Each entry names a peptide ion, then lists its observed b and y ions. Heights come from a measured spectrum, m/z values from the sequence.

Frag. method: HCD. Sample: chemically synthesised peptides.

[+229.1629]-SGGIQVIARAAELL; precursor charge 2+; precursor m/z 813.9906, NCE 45
132.102/4 = y1
245.186/5 = y2
317.202/18 = b1
374.229/13 = y3
431.245/48 = b3
544.329/46 = b4
556.343/7 = b9^2
627.382/2 = y12^2
672.388/100 = b5
691.901/4 = b12^2
743.441/17 = y7
771.456/59 = b6
856.525/6 = y8
884.540/13 = b7
955.594/10 = y9
1083.652/4 = y10
1253.758/2 = y12
1310.779/5 = y13

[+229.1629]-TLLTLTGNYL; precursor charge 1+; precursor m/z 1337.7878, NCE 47
331.218/100 = b1
444.302/61 = b2
557.386/24 = b3
658.434/7 = b4

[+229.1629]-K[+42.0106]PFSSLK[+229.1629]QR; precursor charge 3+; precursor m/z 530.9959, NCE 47
175.119/39 = y1
200.642/12 = b1^2
303.178/6 = y2
330.721/1 = y3^2
366.218/3 = b4^2
387.263/3 = y4^2
400.276/100 = b1
430.779/2 = y5^2
474.295/3 = y6^2
497.328/4 = b2
547.830/3 = y7^2
596.356/29 = y8^2
644.397/9 = b3
644.905/2 = b7^2
660.435/2 = y3
708.934/2 = b8^2
731.429/4 = b4
818.461/5 = b5
860.552/2 = y5
931.545/3 = b6
947.584/5 = y6
1094.652/3 = y7
1191.705/15 = y8

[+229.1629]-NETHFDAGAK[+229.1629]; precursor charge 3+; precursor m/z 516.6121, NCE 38
344.213/11 = b1
356.185/46 = b4^2
376.276/36 = y1
429.719/7 = b5^2
447.313/18 = y2
473.256/43 = b2
487.232/61 = b6^2
504.334/57 = y3
522.751/7 = b7^2
551.262/11 = b8^2
574.303/100 = b3
690.398/54 = y5
711.362/29 = b4
837.467/25 = y6
858.431/4 = b5

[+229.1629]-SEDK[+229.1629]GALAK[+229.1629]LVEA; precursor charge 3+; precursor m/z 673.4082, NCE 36
219.098/4 = y2
317.202/12 = b1
318.166/2 = y3
446.245/21 = b2
459.768/18 = b4^2
488.279/12 = b5^2
523.798/43 = b6^2
561.272/100 = b3
580.340/41 = b7^2
615.858/30 = b8^2
729.476/95 = y10^2
786.990/16 = y11^2
788.508/12 = y5
794.487/5 = b9^2
851.029/9 = b10^2
851.511/14 = y12^2
859.545/18 = y6
900.564/4 = b11^2
972.629/11 = y7
1043.666/4 = y8
1046.588/4 = b6
1100.688/7 = y9
1159.672/4 = b7
1230.709/4 = b8

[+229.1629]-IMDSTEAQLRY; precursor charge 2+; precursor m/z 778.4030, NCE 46
182.081/13 = y1
338.182/12 = y2
343.254/62 = b1
451.266/6 = y3
474.295/27 = b2
589.322/100 = b3
650.362/30 = y5
676.354/39 = b4
777.401/43 = b5
906.444/61 = b6
967.484/37 = y8
977.481/19 = b7
1105.540/5 = b8
1213.552/8 = y10

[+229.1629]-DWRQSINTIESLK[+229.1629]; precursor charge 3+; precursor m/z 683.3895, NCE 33
245.184/2 = y2^2
344.192/19 = b3^2
345.197/87 = b1
376.276/94 = y1
408.222/7 = b4^2
451.738/17 = b5^2
489.360/37 = y2
508.280/13 = b6^2
531.276/6 = b2
565.301/48 = b7^2
576.392/87 = y3
615.825/63 = b8^2
672.367/41 = b9^2
705.434/100 = y4
736.888/48 = b10^2
759.446/3 = y11^2
780.404/17 = b11^2
818.518/22 = y5
836.946/6 = b12^2
852.486/71 = y12^2
902.468/3 = b5
919.566/12 = y6
1015.552/3 = b6
1033.609/10 = y7
1129.595/5 = b7
1146.693/2 = y8
1230.643/3 = b8
1361.784/2 = y10
1472.770/2 = b10

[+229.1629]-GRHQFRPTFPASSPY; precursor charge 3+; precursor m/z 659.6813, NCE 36
182.081/5 = y1
222.150/1 = b2^2
279.134/100 = y2
290.679/1 = b3^2
366.166/6 = y3
443.293/5 = b2
506.294/7 = b6^2
605.344/3 = b8^2
678.878/4 = b9^2
727.404/5 = b10^2
762.923/10 = b11^2
806.439/11 = b12^2
849.955/10 = b13^2